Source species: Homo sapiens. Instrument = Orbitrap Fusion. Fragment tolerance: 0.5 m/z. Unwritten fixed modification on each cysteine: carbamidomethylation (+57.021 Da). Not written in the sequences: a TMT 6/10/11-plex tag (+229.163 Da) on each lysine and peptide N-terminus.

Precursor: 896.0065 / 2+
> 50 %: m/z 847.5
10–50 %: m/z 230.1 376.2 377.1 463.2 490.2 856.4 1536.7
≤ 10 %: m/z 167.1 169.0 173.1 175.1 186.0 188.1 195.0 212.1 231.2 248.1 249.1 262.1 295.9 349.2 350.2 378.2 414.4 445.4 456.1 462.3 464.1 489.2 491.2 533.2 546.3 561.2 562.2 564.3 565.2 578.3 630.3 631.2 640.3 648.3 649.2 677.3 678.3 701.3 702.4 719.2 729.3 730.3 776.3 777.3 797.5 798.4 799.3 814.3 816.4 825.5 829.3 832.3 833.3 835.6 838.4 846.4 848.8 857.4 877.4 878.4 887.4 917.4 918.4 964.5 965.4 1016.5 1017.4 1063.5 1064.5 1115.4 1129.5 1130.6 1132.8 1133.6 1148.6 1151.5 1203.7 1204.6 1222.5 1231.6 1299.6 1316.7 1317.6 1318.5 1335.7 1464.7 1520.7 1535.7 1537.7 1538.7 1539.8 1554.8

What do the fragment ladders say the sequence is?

With a charge of 2+, the precursor at m/z 896.0065 amounts to 1789.998 Da as a neutral molecule.

Reading the y ions from the C-terminus, with water plus a proton (19.018) as the start:
y1 376.2: +357.2 = K(+229.16)
y2 463.2: +87.0 = S
y3 564.3: +101.1 = T
y4 677.3: +113.0 = L/I
y5 776.3: +99.0 = V
y6 877.4: +101.1 = T
y7 964.5: +87.1 = S
y8 1063.5: +99.0 = V
Step from the final y ion to the whole peptide (MH+): 727.5 = a stretch of undetermined residues

Starting from a proton (1.007), the b series reads from the N-terminus:
b1 377.1: +376.1 = F with the terminal +229.16
b2 490.2: +113.1 = L/I
b3 561.2: +71.0 = A

From b 561.2, y 1063.5 and the neutral mass: 167.3 = a stretch of undetermined residues

Putting the steps together: FLA[167.3]VSTVLTSK. This is not a full sequence. Mass does not tell L from I, so L stands for either.

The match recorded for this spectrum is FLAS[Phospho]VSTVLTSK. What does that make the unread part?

Gap 167.3 -> S[Phospho] (166.998)
Its calculated mass is 1790.000 Da, and the precursor gives 1789.998.

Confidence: high, 90%
Other contenders: FLASVS[Phospho]TVLTSK (very low, 10%)
Peak annotations under the best match:
- y1, 376.2
- y2, 463.2
- y3, 564.3
- y4, 677.3
- y5, 776.3
- y6, 877.4
- y7, 964.5
- y8, 1063.5
- b1, 377.1
- b2, 490.2
- b3, 561.2
- y10-98, 1203.7
- y11-98, 1316.7
- b4-98, 630.3
- b5-98, 729.3
- b6-98, 816.4
- b7-98, 917.4
- b8-98, 1016.5
- b9-98, 1129.5
- b11-98, 1317.6
- a1, 349.2
- a2, 462.3
- p-98(2+), 847.5
- b1 13C, 378.2
- y2 13C, 464.1
- y3 13C, 565.2
- y4 13C, 678.3
- b11-98 13C, 1318.5